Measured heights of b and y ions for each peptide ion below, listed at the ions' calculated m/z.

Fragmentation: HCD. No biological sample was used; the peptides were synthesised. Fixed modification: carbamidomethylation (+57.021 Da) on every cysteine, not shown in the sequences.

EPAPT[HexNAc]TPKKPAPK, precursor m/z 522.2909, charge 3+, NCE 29
147.113 ... 80 = y1
227.103 ... 30 = b2
244.166 ... 1000 = y2
315.203 ... 30 = y3
383.253 ... 40 = y7++
412.255 ... 470 = y4
433.777 ... 70 = y8++
540.350 ... 130 = y5
585.840 ... 30 = y9++
634.366 ... 610 = y10++
669.885 ... 200 = y11++
765.498 ... 630 = y7
866.546 ... 180 = y8

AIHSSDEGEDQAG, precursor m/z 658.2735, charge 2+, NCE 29
147.076 ... 290 = y2
275.135 ... 50 = y3
390.162 ... 30 = y4
399.175 ... 30 = b8++
409.219 ... 240 = b4
463.696 ... 180 = b9++
496.251 ... 110 = b5
521.210 ... 570 = b10++
576.226 ... 100 = y6
585.239 ... 110 = b11++
611.278 ... 220 = b6
620.757 ... 100 = b12++
740.321 ... 520 = b7
797.342 ... 350 = b8
926.385 ... 1000 = b9
1041.412 ... 590 = b10
1169.471 ... 330 = b11

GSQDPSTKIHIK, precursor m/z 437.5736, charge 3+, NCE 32
145.061 ... 200 = b2
147.113 ... 190 = y1
260.197 ... 130 = y2
319.721 ... 10 = y5++
370.245 ... 30 = y6++
388.146 ... 20 = b4
397.256 ... 130 = y3
413.761 ... 90 = y7++
462.287 ... 1000 = y8++
510.340 ... 120 = y4
519.801 ... 160 = y9++
583.830 ... 40 = y10++
638.435 ... 70 = y5
739.482 ... 100 = y6
826.515 ... 130 = y7
923.567 ... 120 = y8

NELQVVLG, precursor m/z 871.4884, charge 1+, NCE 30
244.093 ... 1000 = b2
357.177 ... 880 = b3
485.235 ... 730 = b4
584.304 ... 940 = b5
683.372 ... 270 = b6

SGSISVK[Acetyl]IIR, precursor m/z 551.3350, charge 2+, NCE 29
145.061 ... 40 = b2
175.119 ... 60 = y1
232.093 ... 160 = b3
288.203 ... 60 = y2
335.734 ... 20 = y5++
345.177 ... 40 = b4
379.250 ... 40 = y6++
401.287 ... 60 = y3
432.209 ... 20 = b5
435.792 ... 40 = y7++
571.393 ... 190 = y4
670.461 ... 170 = y5
757.493 ... 1000 = y6
870.577 ... 70 = y7
957.609 ... 30 = y8